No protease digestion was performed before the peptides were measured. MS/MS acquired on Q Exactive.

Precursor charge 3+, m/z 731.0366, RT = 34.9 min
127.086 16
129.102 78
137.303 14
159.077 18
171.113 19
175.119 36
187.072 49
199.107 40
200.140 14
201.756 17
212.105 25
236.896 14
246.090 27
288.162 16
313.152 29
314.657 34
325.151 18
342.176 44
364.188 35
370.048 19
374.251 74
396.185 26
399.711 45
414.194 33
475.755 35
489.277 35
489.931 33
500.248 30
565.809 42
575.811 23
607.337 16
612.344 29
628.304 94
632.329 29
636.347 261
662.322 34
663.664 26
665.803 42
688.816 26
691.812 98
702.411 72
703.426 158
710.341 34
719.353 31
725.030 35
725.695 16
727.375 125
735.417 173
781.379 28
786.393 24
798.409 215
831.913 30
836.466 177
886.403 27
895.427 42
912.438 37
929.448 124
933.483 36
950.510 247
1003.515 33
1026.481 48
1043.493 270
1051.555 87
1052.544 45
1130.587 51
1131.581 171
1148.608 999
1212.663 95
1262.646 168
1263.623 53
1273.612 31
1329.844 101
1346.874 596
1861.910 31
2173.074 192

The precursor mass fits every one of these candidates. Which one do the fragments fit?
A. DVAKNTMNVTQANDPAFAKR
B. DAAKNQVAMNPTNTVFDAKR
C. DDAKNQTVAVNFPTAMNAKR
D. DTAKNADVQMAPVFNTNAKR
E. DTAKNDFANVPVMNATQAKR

Final answer: B, DAAKNQVAMNPTNTVFDAKR. Matching b and y ions: 3 for A, 21 for B, 2 for C, 2 for D and 2 for E.

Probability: 99%
Marked peaks: 1148.608 = y_10 | 1043.493 = b_10 | 636.347 = y_5 | 950.510 = y_8 | 798.409 = b_8 | 836.466 = y_7 | 735.417 = y_6 | 1131.581 = y_10-NH3 | 1262.646 = y_11 | 727.375 = b_7 | 929.448 = b_9 | 628.304 = b_6 | 1051.555 = y_9 | 374.251 = y_3 | 1130.587 = y_10-H2O | 187.072 = b_2 | 1026.481 = b_10-NH3 | 399.711 = b_8++ | 342.176 = int. NQV | 565.809 = y_10-H2O++ | 199.107 = int. PT | 912.438 = b_9-NH3 | 175.119 = y_1 | 933.483 = y_8-NH3 | 475.755 = y_8++ | 725.030 = p-H2O+++ | 489.277 = y_4 | 364.188 = b_7++ | 314.657 = b_6++ | 710.341 = b_7-NH3 | 500.248 = b_5 | 313.152 = int. NPT | 781.379 = b_8-NH3 | 246.090 = int. MN | 212.105 = int. NP | 171.113 = int. VA | 159.077 = a_2 | 200.140 = int. AK